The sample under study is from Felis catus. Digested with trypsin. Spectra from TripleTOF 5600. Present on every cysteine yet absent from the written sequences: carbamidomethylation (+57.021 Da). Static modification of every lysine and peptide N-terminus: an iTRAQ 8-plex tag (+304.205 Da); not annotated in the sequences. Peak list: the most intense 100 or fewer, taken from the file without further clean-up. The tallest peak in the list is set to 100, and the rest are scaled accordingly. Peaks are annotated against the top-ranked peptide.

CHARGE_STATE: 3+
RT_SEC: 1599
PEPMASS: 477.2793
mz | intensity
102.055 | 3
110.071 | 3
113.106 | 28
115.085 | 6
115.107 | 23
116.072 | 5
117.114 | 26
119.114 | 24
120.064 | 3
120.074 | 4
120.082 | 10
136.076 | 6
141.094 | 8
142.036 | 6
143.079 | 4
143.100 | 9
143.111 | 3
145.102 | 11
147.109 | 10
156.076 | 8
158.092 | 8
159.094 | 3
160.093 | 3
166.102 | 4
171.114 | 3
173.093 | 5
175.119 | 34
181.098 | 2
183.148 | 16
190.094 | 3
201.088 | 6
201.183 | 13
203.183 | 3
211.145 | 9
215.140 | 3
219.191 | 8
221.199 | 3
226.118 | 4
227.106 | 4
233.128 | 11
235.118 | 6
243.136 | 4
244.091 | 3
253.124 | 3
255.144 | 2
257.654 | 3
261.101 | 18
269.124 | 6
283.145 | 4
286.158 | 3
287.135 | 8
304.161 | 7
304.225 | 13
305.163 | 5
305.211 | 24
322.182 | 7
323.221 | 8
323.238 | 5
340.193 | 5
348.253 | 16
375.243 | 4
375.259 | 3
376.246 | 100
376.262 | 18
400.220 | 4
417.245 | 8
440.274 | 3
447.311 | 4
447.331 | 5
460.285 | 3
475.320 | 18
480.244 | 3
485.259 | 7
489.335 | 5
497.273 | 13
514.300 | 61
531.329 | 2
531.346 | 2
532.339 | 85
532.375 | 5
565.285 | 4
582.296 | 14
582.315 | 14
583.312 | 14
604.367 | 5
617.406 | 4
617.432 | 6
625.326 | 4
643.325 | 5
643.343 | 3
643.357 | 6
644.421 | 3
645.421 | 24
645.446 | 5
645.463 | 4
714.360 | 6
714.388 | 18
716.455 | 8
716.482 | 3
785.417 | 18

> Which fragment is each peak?
| m/z | ion |
|---|---|
| 175.119 | y1 |
| 304.161 | y2 |
| 417.245 | y3 |
| 514.300 | y4 |
| 257.654 | y4(2+) |
| 643.343 | y5 |
| 714.388 | y6 |
| 785.417 | y7 |
| 376.246 | b1 |
| 475.320 | b2 |
| 532.339 | b3 |
| 645.421 | b4 |
| 716.455 | b5 |
| 158.092 | y1-NH3 |
| 287.135 | y2-NH3 |
| 400.220 | y3-NH3 |
| 497.273 | y4-NH3 |
| 625.326 | y5-H2O |
| 348.253 | a1 |
| 447.331 | a2 |
| 617.432 | a4 |
| 171.114 | internal GL |
| 173.093 | internal AE-CO |
| 183.148 | internal PL-CO |
| 201.088 | internal AE |
| 211.145 | internal PL |
| 102.055 | immonium E |
| 305.211 | whole tag |
| 113.106 | reporter ion |
| 115.107 | reporter ion |
| 117.114 | reporter ion |
| 119.114 | reporter ion |

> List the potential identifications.
1. AVGLAAEPLER (99%)

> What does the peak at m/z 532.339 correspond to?
m/z 532.339 = b3; the first 3 residues (AVG), charge 1+.

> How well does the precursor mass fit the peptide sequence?
Theoretical m/z 477.2821; mass error -5.8 ppm.